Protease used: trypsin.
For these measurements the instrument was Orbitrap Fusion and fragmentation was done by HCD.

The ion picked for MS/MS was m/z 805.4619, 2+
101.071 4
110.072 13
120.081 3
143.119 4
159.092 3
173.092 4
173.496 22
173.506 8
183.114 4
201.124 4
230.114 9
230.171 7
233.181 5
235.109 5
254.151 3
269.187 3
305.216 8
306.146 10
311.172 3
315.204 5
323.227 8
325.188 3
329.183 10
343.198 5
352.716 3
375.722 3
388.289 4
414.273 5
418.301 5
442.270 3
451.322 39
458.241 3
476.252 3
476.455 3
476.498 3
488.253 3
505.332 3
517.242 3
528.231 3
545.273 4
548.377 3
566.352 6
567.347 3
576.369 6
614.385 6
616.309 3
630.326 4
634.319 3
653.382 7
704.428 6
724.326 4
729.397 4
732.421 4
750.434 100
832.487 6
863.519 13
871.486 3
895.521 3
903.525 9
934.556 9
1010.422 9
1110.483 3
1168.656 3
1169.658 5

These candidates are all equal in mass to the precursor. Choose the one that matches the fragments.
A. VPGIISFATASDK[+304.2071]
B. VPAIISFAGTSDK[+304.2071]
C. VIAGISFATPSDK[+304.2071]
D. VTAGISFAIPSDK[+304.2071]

The answer is D, VTAGISFAIPSDK[+304.2071]. Totals of matched b and y ions: 5 for A, 3 for B, 4 for C and 10 for D.

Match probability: 99%
Peak assignments: 120.08: Imm-F; 173.09: internal TA; 183.11: b2-H2O; 201.12: b2; 230.11: internal TAG; 235.11: internal SF; 254.15: b3-H2O; 305.22: whole tag; 306.15: internal SFA; 311.17: b4-H2O; 329.18: b4; 343.20: internal TAGI; 414.27: a5; 442.27: b5; 451.32: y1; 566.35: y2; 653.38: y3; 729.40: b8-H2O; 732.42: y4-H2O; 750.43: y4; 863.52: y5; 934.56: y6; 1168.66: y8; 1169.66: y8 isotope